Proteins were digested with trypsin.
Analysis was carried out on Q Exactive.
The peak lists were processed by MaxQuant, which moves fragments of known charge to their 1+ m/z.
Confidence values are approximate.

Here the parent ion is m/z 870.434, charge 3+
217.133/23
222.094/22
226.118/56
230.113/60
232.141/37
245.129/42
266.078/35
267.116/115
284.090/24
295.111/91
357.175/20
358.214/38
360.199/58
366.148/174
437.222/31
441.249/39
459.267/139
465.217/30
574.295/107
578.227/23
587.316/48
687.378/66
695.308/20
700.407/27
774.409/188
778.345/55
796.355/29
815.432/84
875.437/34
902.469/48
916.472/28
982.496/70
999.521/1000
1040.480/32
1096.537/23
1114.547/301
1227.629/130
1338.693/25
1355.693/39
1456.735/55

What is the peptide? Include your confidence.
1. MYAVTETPFLTQIDPQSLDVQGR (prob. 0.99)

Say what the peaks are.
999.521: y9
1114.547: y10
774.409: y7
366.148: b3
459.267: y4
1227.629: y11
267.116: a2
574.295: y5
295.111: b2
982.496: y9-NH3
687.378: y6
230.113: internal-TQ
360.199: y3
226.118: internal-PQ
1456.735: y13
778.345: b7-H2O
587.316: internal-PFLTQ
902.469: y8
245.129: internal-PF
1355.693: y12
358.214: internal-PFL
232.141: y2
1040.480: b9
437.222: a4
465.217: b4
796.355: b7
700.407: internal-PFLTQI
217.133: internal-PF-CO
1096.537: y10-H2O
695.308: b6
357.175: internal-QID

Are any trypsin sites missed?
No.

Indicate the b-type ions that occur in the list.
b2, b3, b4, b6, b7 and b9.

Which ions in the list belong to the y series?
y2, y3, y4, y5, y6, y7, y8, y9, y10, y11, y12 and y13.